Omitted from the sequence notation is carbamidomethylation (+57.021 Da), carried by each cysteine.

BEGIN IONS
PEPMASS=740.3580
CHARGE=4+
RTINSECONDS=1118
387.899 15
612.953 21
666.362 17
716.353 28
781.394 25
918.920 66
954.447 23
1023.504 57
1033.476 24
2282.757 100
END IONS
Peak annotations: y5 at 666.362, y6 at 781.394, y8 at 1023.504, b8 at 716.353, b19^2 at 918.920, b19^3 at 612.953
Top candidate: KGGLSTGDKPGGEHAEEEGVEIDESKFR
Estimated confidence: 60%
Other possibilities: something unlisted 40%

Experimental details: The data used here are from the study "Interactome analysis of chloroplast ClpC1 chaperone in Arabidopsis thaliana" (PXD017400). Origin (species): Arabidopsis thaliana. Experimental condition: material: rosette leaf, StrepTactin affinity eluate. Digest: trypsin. Instrument used: Q Exactive.